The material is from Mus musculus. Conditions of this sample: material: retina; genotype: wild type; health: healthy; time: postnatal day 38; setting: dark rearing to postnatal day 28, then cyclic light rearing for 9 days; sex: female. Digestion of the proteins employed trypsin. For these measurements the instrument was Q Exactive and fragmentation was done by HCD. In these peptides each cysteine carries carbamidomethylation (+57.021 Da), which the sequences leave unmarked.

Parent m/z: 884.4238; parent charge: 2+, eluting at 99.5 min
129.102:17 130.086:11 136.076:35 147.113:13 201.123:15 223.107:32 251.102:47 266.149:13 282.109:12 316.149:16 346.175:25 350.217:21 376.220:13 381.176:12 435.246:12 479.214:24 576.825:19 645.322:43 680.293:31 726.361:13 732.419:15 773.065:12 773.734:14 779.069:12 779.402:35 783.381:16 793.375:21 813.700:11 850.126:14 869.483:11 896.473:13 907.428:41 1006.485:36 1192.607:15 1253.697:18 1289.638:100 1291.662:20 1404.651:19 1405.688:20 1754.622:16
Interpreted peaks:
y(1) +K	147.113
y(6)	680.293
y(7) +I	793.375
y(8) +N	907.428
y(9) +V	1006.485
y(12) +PSV	1289.638
y(12)^2	645.322
y(13) +D	1404.651
b(2) +YS	251.102
b(4) +ID	479.214
y(1)-18	129.102
y(1)-17	130.086
y(2)-17	201.123
b(3)-18	346.175
a(2)	223.107
internal-SID	316.149
Imm-Y	136.076
Candidates, best first:
1) YSIDPSVVNISDEMAK (very strong, 99%)
PTMs: none
Precursor mass error: -3.7 ppm
Matched intensity: 60%
Backbone bonds with an ion: 8 of 15
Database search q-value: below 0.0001
Species: Mus musculus
Observed mass: 1766.833 Da